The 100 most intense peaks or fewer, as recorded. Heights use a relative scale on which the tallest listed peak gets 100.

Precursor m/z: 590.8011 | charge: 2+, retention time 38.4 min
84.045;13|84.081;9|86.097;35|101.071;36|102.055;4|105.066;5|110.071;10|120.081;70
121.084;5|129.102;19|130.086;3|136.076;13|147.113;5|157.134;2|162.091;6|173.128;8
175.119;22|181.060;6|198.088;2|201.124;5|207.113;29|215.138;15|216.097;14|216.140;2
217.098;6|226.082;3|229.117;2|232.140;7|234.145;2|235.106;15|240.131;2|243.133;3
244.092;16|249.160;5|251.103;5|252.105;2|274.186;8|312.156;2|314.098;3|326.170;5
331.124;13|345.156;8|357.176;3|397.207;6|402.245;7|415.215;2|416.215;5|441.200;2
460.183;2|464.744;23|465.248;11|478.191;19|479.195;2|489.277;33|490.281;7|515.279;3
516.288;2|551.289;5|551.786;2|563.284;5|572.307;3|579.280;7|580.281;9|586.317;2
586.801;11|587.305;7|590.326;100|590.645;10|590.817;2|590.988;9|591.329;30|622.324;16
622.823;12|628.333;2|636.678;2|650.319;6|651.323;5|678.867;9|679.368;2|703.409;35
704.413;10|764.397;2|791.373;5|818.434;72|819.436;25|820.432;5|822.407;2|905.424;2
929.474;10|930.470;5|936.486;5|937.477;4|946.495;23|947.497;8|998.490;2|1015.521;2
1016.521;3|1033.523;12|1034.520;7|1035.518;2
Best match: FSQDITSQVR
Probability correct: 0.99
Molecular formula: C50H81N15O18 | Backbone bonds with an ion: 8 of 9 | Neutral mass: 1179.588 Da | Stretches of unproven order: I5-T6
Matched peaks: 84.05 (Q-NH3 immonium), 86.10 (L/I immonium), 101.07 (Q immonium), 120.08 (F immonium), 121.08 (F immonium iso1), 175.12 (y1), 198.09 (int SQ-H2O), 201.12 (int DI-CO), 207.11 (a2), 215.14 (int IT), 216.10 (int SQ), 216.14 (int IT iso1), 229.12 (int DI), 235.11 (b2), 244.09 (int QD), 274.19 (y2), 331.12 (int SQD), 345.16 (b3-H2O), 357.18 (int QDI), 402.25 (y3), 416.22 (int TSQV), 460.18 (b4-H2O), 464.74 (y8-H2O^2+), 465.25 (y8-H2O^2+ iso1), 478.19 (b4), 479.20 (b4 iso1), 489.28 (y4), 490.28 (y4 iso1), 572.31 (y5-H2O), 703.41 (y6), 704.41 (y6 iso1), 818.43 (y7), 819.44 (y7 iso1), 820.43 (y7 iso2), 929.47 (y8-NH3), 930.47 (y8-NH3 iso1), 946.50 (y8), 947.50 (y8 iso1), 1015.52 (y9-H2O), 1033.52 (y9), 1034.52 (y9 iso1), 1035.52 (y9 iso2)

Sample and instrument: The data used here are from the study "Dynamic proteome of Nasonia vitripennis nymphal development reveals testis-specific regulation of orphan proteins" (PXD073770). Source organism: Nasonia vitripennis. Proteins were digested with trypsin. Instrument = Q Exactive HF.